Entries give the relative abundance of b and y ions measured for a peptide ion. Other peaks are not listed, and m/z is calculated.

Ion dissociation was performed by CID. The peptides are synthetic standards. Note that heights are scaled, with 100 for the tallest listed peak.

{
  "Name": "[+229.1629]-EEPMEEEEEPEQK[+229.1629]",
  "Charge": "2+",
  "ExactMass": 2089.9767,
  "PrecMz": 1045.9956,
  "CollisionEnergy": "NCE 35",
  "peaks": [[1732.7784, 5, "y12"], [1715.7156, 4, "b12"], [1603.7358, 41, "y11"], [1587.6570, 19, "b11"], [1375.6426, 4, "y9"], [1361.5616, 71, "b9"], [1246.6001, 11, "y8"], [1232.5190, 22, "b8"], [1117.5575, 17, "y7"], [1103.4764, 16, "b7"], [988.5148, 11, "y6"], [974.4338, 26, "b6"], [859.4723, 13, "y5"], [845.3912, 25, "b5"], [802.3716, 1, "y11 2+"], [730.4297, 100, "y4"], [716.3486, 7, "b4"], [688.3250, 2, "y9 2+"], [633.3769, 2, "y3"], [585.3082, 2, "b3"], [504.3343, 17, "y2"], [488.2554, 46, "b2"], [376.2757, 8, "y1"], [359.2128, 10, "b1"]]
}

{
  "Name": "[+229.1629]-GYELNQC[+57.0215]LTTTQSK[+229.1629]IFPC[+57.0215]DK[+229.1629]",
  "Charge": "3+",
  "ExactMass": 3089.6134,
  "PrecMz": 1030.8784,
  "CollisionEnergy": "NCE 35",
  "peaks": [[1884.0302, 1, "y12"], [1782.9824, 2, "y11"], [1725.8315, 3, "b13"], [1681.9347, 2, "y10"], [1638.7994, 4, "b12"], [1580.8871, 2, "y9"], [1510.7410, 3, "b11"], [1452.8285, 8, "y8"], [1409.6932, 6, "b10"], [1402.7218, 3, "y19 2+"], [1365.7965, 5, "y7"], [1358.1798, 83, "b19 2+"], [1321.1902, 3, "y18 2+"], [1308.6455, 9, "b9"], [1300.6663, 4, "b18 2+"], [1256.6688, 16, "y17 2+"], [1220.6510, 2, "b17 2+"], [1207.5979, 12, "b8"], [1200.1268, 8, "y16 2+"], [1172.1246, 100, "b16 2+"], [1143.1053, 4, "y15 2+"], [1098.5903, 40, "b15 2+"], [1094.5138, 10, "b7"], [1079.0760, 11, "y14 2+"], [1042.0483, 30, "b14 2+"], [1008.5386, 15, "y6"], [999.0607, 17, "y13 2+"], [942.5187, 6, "y12 2+"], [934.4832, 16, "b6"], [895.4545, 46, "y5"], [891.9949, 6, "y11 2+"], [841.4710, 6, "y10 2+"], [806.4246, 12, "b5"], [790.9471, 4, "y9 2+"], [748.3861, 73, "y4"], [726.9179, 7, "y8 2+"], [692.3817, 11, "b4"], [683.4019, 5, "y7 2+"], [651.3333, 3, "y3"], [579.2976, 19, "b3"], [491.3027, 4, "y2"], [450.2550, 5, "b2"], [376.2757, 22, "y1"]]
}

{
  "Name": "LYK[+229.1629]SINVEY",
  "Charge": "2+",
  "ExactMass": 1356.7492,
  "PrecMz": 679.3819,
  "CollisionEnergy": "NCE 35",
  "peaks": [[1176.6826, 2, "b8"], [1081.6091, 6, "y7"], [1047.6400, 53, "b7"], [948.5716, 22, "b6"], [834.5287, 42, "b5"], [724.3512, 6, "y6"], [721.4446, 9, "b4"], [637.3192, 3, "y5"], [634.4125, 39, "b3"], [622.8398, 2, "y8 2+"], [588.8449, 100, "b8 2+"], [541.3082, 3, "y7 2+"], [524.2351, 43, "y4"], [474.7894, 5, "b6 2+"], [417.7680, 2, "b5 2+"], [410.1922, 6, "y3"], [311.1237, 9, "y2"], [277.1547, 1, "b2"]]
}

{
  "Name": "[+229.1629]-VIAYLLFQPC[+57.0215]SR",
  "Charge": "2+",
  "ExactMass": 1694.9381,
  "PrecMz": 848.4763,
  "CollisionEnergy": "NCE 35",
  "peaks": [[1521.8337, 3, "b11"], [1367.7140, 100, "y11"], [1254.6300, 83, "y10"], [1183.5929, 68, "y9"], [1177.7183, 47, "b8"], [1049.6597, 37, "b7"], [1020.5295, 64, "y8"], [907.4454, 73, "y7"], [902.5912, 79, "b6"], [794.3614, 71, "y6"], [789.5072, 84, "b5"], [676.4232, 73, "b4"], [647.2930, 24, "y5"], [519.2344, 49, "y4"], [513.3598, 62, "b3"], [442.3227, 52, "b2"], [422.1816, 1, "y3"], [329.2386, 47, "b1"], [262.1510, 1, "y2"]]
}

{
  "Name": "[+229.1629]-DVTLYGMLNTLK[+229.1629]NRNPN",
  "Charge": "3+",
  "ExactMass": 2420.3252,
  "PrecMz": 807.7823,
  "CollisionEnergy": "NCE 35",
  "peaks": [[1337.6973, 6, "b10"], [1299.7330, 12, "y9"], [1236.6495, 18, "b9"], [1185.6902, 12, "y8"], [1122.6067, 47, "b8"], [1096.6167, 82, "b15 2+"], [1084.6425, 18, "y7"], [1039.0750, 100, "y16 2+"], [1009.5226, 76, "b7"], [989.5407, 59, "y15 2+"], [971.5584, 29, "y6"], [961.5447, 53, "b13 2+"], [939.0168, 47, "y14 2+"], [904.5233, 47, "b12 2+"], [882.4749, 53, "y13 2+"], [878.4821, 71, "b6"], [821.4606, 41, "b5"], [800.9432, 12, "y12 2+"], [772.4324, 41, "y11 2+"], [706.9122, 47, "y10 2+"], [658.3973, 71, "b4"], [650.3702, 29, "y9 2+"], [614.3005, 29, "y5"], [593.3487, 24, "y8 2+"], [545.3132, 35, "b3"], [542.8249, 18, "y7 2+"], [500.2576, 12, "y4"], [486.2828, 12, "y6 2+"], [444.2656, 35, "b2"], [345.1971, 71, "b1"], [344.1565, 18, "y3"], [230.1135, 18, "y2"]]
}

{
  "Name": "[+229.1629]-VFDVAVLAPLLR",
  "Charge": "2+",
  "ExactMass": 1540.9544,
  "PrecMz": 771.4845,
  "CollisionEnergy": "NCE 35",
  "peaks": [[1367.8500, 4, "b11"], [1254.7659, 3, "b10"], [1213.7303, 50, "y11"], [1066.6619, 21, "y10"], [1044.6292, 32, "b8"], [973.5920, 25, "b7"], [951.6349, 98, "y9"], [860.5079, 31, "b6"], [852.5665, 30, "y8"], [781.5294, 12, "y7"], [761.4395, 23, "b5"], [690.4024, 20, "b4"], [682.4610, 18, "y6"], [591.3340, 100, "b3"], [569.3770, 13, "y5"], [498.3398, 14, "y4"], [476.3070, 9, "b2"], [329.2386, 20, "b1"]]
}

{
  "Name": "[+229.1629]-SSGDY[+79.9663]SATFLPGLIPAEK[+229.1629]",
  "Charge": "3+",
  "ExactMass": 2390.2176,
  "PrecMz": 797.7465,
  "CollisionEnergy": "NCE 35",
  "peaks": [[1718.8240, 1, "b14"], [1338.5817, 31, "b10"], [1225.4976, 6, "b9"], [1166.7346, 1, "y9"], [1078.4292, 3, "b8"], [1053.6505, 23, "y8"], [977.3815, 2, "b7"], [965.9919, 1, "y15 2+"], [956.5978, 2, "y7"], [906.3444, 2, "b6"], [899.5764, 3, "y6"], [819.3123, 2, "b5"], [786.4922, 17, "y5"], [743.4476, 2, "y12 2+"], [707.9290, 5, "y11 2+"], [673.4082, 100, "y4"], [657.4052, 2, "y10 2+"], [583.8710, 7, "y9 2+"], [576.3555, 2, "y3"], [527.3289, 22, "y8 2+"], [505.3183, 2, "y2"], [393.7498, 2, "y5 2+"], [376.2757, 10, "y1"], [337.2077, 3, "y4 2+"]]
}

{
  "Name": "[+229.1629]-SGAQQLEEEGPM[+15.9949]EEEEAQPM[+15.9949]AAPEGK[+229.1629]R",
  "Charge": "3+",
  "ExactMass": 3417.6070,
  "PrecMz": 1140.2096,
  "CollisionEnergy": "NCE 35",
  "peaks": [[1631.7421, 27, "b13"], [1622.7549, 9, "b26 2+"], [1258.6113, 18, "b10"], [1238.5621, 9, "y20 2+"], [1201.5898, 100, "b9"], [1174.0408, 9, "y19 2+"], [1072.5472, 27, "b8"], [943.5046, 36, "b7"], [886.5308, 9, "y6"], [815.4937, 45, "y5"], [814.4620, 18, "b6"], [701.3780, 27, "b5"], [700.8795, 9, "y11 2+"], [589.3983, 18, "y3"], [573.3194, 9, "b4"], [408.2505, 9, "y5 2+"]]
}

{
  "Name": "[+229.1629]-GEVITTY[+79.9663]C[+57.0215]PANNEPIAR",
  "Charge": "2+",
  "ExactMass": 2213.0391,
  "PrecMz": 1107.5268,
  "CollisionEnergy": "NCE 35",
  "peaks": [[1968.8976, 5, "b15"], [1927.8619, 1, "y16"], [1798.8193, 15, "y15"], [1758.7607, 35, "b13"], [1699.7510, 32, "y14"], [1629.7181, 12, "b12"], [1586.6669, 83, "y13"], [1515.6752, 13, "b11"], [1485.6193, 34, "y12"], [1401.6323, 25, "b10"], [1384.5715, 30, "y11"], [1330.5952, 2, "b9"], [1233.5424, 32, "b8"], [1141.5419, 46, "y10"], [1073.5117, 19, "b7"], [981.5112, 68, "y9"], [964.4346, 9, "y16 2+"], [899.9133, 1, "y15 2+"], [884.4584, 6, "y8"], [850.3791, 1, "y14 2+"], [830.4821, 21, "b6"], [813.4213, 43, "y7"], [729.4344, 35, "b5"], [699.3784, 16, "y6"], [628.3867, 100, "b4"], [585.3355, 13, "y5"], [515.3027, 71, "b3"], [456.2929, 53, "y4"], [416.2343, 59, "b2"]]
}

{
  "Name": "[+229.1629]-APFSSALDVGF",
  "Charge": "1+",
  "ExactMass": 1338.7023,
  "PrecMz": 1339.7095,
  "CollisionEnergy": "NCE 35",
  "peaks": [[1174.6306, 27, "b10"], [1117.6091, 79, "b9"], [1039.5095, 18, "y10"], [1018.5406, 100, "b8"], [903.5137, 24, "b7"], [790.4297, 20, "b6"], [719.3926, 11, "b5"], [632.3605, 6, "b4"], [545.3285, 4, "b3"]]
}

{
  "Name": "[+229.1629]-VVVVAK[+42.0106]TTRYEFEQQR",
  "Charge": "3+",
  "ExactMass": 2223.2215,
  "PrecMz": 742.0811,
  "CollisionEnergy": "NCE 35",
  "peaks": [[1517.8889, 1, "b11"], [1225.7830, 2, "b9"], [1069.6819, 2, "b8"], [1025.5621, 29, "b15 2+"], [999.4531, 36, "y7"], [968.6342, 7, "b7"], [961.5329, 34, "b14 2+"], [948.5023, 100, "y15 2+"], [898.9681, 44, "y14 2+"], [897.5036, 99, "b13 2+"], [867.5865, 15, "b6"], [849.4339, 17, "y13 2+"], [836.3897, 10, "y6"], [832.9823, 33, "b12 2+"], [799.8997, 13, "y12 2+"], [764.3812, 4, "y11 2+"], [759.4481, 55, "b11 2+"], [707.3471, 35, "y5"], [697.4810, 20, "b5"], [694.9268, 6, "b10 2+"], [679.3284, 4, "y10 2+"], [628.8046, 6, "y9 2+"], [626.4438, 19, "b4"], [613.3951, 23, "b9 2+"], [578.2807, 3, "y8 2+"], [560.2787, 5, "y4"], [527.3754, 22, "b3"], [500.2302, 2, "y7 2+"], [484.8207, 4, "b7 2+"], [434.2969, 3, "b6 2+"], [431.2361, 24, "y3"], [428.3070, 17, "b2"], [354.1772, 1, "y5 2+"], [329.2386, 24, "b1"], [303.1775, 3, "y2"]]
}

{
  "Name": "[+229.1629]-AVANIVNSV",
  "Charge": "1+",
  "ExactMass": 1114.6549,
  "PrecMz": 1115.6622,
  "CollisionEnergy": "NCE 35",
  "peaks": [[998.5832, 63, "b8"], [911.5512, 63, "b7"], [815.4622, 2, "y8"], [797.5082, 100, "b6"], [698.4398, 100, "b5"], [585.3558, 64, "b4"], [531.3137, 3, "y5"], [471.3128, 17, "b3"], [400.2757, 14, "b2"]]
}

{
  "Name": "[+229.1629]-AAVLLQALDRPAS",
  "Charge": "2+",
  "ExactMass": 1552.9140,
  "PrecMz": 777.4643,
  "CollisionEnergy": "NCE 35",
  "peaks": [[1280.7888, 5, "b10"], [1253.7212, 26, "y12"], [1182.6841, 23, "y11"], [1124.6876, 63, "b9"], [1083.6157, 49, "y10"], [1009.6607, 16, "b8"], [970.5316, 40, "y9"], [896.5767, 32, "b7"], [857.4476, 21, "y8"], [825.5396, 36, "b6"], [729.3890, 23, "y7"], [724.9430, 49, "b12 2+"], [697.4810, 40, "b5"], [689.4244, 7, "b11 2+"], [658.3519, 12, "y6"], [640.8980, 100, "b10 2+"], [627.3643, 22, "y12 2+"], [584.3969, 65, "b4"], [545.2678, 9, "y5"], [471.3128, 56, "b3"], [430.2408, 55, "y4"], [372.2444, 43, "b2"], [301.2073, 23, "b1"], [274.1397, 6, "y3"]]
}